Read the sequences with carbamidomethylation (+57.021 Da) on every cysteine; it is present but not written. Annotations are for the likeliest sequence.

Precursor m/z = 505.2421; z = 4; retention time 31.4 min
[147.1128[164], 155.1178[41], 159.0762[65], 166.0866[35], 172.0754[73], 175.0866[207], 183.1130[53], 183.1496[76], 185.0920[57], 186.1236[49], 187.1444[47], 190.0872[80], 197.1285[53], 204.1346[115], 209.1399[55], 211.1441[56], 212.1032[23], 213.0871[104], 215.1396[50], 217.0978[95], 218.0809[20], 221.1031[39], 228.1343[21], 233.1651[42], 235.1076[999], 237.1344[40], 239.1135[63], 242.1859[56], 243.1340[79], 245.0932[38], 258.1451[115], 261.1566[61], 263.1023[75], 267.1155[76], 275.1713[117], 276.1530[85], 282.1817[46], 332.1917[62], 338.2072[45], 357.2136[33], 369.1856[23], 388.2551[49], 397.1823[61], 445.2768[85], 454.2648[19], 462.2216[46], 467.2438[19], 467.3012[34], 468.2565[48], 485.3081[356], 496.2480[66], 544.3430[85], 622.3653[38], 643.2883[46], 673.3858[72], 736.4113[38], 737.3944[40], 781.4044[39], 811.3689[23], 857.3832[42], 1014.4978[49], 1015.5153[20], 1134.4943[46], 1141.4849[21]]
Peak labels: 235.1076 -> a2, 485.3081 -> y5, 147.1128 -> y1, 275.1713 -> y3, 204.1346 -> y2, 258.1451 -> y3-17, 183.1496 -> int(PL-28), 263.1023 -> b2, 159.0762 -> int(SA), 239.1135 -> int(TH), 397.1823 -> int(SATH), 211.1441 -> int(PL), 209.1399 -> int(HV-28), 388.2551 -> y4, 186.1236 -> y2-18, 1014.4978 -> y9, 282.1817 -> int(PLA), 237.1344 -> int(HV), 221.1031 -> int(TH-18), 245.0932 -> b2-18, 622.3653 -> y6, 736.4113 -> y7
Best match: DFSATHVM[Oxidation]VDYNHPLAGK
P(correct): 99%
Next best: none close
Mods: oxidation on M8; Chemical formula: C89H132N24O28S; Calculated monoisotopic mass: 2016.9364 Da; Bond coverage: 9 of 17; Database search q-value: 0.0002; Protein: FKBP-type peptidyl-prolyl cis-trans isomerase SlyD (slyD, O25748); Protein positions: 116-133; Protein's organism: Helicobacter pylori

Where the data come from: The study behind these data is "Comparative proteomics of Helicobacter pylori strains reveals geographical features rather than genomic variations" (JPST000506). Conditions of this sample: organism: Helicobacter pylori. The digestion used trypsin.